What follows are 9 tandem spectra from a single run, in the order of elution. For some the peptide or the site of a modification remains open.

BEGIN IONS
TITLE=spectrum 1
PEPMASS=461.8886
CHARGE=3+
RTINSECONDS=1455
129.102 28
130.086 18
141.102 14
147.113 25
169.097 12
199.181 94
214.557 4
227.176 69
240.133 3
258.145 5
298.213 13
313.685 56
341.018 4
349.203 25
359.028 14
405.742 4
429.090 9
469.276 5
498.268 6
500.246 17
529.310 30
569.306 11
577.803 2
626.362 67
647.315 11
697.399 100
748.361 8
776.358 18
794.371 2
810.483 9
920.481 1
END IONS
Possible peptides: no reliable match

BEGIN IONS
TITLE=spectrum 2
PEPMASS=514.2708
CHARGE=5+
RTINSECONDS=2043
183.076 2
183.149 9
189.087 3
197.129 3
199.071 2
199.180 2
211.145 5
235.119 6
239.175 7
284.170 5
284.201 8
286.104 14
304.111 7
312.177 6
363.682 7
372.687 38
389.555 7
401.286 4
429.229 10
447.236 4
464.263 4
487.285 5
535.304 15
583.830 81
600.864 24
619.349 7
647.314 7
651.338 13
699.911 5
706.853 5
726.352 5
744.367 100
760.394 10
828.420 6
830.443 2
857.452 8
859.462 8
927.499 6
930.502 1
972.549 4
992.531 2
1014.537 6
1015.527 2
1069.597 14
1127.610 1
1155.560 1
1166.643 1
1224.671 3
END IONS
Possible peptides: no confident match

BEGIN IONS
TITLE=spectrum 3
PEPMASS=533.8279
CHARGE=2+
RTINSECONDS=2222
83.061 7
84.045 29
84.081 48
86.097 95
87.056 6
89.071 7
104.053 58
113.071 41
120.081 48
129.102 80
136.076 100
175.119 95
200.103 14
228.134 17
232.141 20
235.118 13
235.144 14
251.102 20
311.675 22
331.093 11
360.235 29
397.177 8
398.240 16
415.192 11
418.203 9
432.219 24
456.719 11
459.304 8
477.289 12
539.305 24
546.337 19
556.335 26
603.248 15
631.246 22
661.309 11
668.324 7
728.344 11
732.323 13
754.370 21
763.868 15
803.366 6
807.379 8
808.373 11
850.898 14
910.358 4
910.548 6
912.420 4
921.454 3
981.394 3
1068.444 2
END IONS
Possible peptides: unidentified

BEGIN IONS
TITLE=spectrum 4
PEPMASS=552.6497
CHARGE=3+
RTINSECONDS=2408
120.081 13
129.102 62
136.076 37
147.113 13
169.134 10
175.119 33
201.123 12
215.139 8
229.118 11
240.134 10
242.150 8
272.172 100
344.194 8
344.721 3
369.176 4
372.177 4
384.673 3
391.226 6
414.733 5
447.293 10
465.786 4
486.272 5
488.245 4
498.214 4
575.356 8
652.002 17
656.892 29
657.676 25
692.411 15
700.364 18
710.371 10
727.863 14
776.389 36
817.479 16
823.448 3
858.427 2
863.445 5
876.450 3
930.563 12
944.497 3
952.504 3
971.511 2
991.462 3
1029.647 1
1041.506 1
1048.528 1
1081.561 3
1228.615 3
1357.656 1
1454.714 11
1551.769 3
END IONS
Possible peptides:
#1 EVAKIIYIVHDEVK | low
What each peak is:
y1-H2O: 129.102
Y immonium: 136.076
b7: 817.479
y1: 147.113
a2: 201.123
b8: 930.563
b2: 229.118
b8++: 465.786

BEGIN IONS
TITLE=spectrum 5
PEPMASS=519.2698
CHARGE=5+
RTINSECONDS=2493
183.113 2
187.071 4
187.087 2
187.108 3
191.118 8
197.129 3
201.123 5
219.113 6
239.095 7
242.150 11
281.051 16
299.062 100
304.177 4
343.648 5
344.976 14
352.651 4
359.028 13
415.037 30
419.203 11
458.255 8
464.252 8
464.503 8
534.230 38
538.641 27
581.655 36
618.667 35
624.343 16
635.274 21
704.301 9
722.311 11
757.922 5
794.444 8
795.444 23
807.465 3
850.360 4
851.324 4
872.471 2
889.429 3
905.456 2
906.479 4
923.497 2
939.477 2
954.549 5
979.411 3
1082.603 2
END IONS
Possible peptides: no reliable match

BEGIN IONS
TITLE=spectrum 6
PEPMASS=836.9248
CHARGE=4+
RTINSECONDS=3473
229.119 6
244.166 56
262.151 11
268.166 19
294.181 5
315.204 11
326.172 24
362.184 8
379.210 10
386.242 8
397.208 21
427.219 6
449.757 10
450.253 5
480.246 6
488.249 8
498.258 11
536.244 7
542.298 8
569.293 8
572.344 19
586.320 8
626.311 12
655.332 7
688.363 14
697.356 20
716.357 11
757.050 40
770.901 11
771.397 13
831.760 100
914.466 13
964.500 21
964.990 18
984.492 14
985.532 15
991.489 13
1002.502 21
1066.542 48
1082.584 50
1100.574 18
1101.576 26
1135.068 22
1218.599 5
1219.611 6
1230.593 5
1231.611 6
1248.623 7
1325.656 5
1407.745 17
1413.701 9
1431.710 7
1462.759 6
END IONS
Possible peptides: no reliable match

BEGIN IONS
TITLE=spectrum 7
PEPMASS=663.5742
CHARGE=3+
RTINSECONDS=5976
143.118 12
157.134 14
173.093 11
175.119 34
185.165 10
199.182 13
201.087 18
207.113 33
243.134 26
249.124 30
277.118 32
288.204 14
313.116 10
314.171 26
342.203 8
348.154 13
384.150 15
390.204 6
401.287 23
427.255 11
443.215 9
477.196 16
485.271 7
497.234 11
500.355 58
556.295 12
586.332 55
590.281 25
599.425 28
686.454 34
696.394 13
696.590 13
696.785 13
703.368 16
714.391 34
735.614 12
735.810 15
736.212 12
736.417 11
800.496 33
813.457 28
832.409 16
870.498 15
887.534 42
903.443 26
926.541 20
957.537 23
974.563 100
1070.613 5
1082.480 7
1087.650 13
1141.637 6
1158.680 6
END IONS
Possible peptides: unknown
Some peaks fit a peptide that may have been co-isolated: FEAEILEAISSNSVVIIR/3 at m/z 664.03, with y1 175.119, b2 277.118, y2 288.204, b3 348.154, y3 401.287, b4 477.196, y4 500.355, b5 590.281, y5 599.425, y6 686.454, b6 703.368, y7 800.496, b7 832.409, y8 887.534, b8 903.443, y9 974.563, y10 1087.650, y11 1158.680

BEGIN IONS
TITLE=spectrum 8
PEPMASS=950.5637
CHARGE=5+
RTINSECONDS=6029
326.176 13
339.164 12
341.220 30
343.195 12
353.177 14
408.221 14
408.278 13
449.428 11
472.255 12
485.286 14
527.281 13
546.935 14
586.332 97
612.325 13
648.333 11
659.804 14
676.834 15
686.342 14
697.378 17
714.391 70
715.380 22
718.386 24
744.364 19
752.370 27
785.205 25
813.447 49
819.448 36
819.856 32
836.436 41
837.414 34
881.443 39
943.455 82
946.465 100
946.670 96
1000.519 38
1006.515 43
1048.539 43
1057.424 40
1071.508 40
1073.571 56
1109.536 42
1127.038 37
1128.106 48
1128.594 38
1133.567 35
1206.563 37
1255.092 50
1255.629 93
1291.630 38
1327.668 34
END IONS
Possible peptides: no confident match

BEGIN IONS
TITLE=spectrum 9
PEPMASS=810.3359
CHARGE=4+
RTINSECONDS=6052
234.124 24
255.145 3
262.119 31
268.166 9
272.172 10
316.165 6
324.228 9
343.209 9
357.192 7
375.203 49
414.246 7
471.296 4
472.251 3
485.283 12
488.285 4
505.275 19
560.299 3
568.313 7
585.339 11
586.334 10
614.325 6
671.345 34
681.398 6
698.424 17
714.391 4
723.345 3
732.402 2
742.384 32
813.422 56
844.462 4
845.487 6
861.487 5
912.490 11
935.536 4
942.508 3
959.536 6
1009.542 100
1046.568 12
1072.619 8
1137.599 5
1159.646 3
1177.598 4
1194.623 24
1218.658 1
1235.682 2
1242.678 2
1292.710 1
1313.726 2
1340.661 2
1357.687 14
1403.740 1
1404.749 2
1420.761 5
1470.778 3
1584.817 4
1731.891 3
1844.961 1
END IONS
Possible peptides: unidentified
Some peaks fit a peptide that may have been co-isolated: NFLPILFNLYGQPVAAGEAAAPR/3 at m/z 810.44, with b2 262.119, y2 272.172, y3 343.209, b3 375.203, y4 414.246, y5 485.283, b5 585.339, y6 614.325, y7 671.345, b6 698.424, y8 742.384, y9 813.422, b7 845.487, y10 912.490, b8 959.536, y11 1009.542, b9 1072.619, y12 1137.599, y13 1194.623, b10 1235.682, b11 1292.710, y14 1357.687, b12 1420.761, y15 1470.778, y16 1584.817, y17 1731.891, y18 1844.961

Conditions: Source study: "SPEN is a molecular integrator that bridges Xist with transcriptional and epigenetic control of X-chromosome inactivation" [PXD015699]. The sample originates from Mus musculus. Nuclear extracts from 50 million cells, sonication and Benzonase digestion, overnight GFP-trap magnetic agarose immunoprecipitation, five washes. Recorded for this sample: material: nuclear extract; extract: GFP-trap immunoprecipitate. The sample was digested using trypsin. Instrument: Q Exactive HF-X; fragmentation: HCD.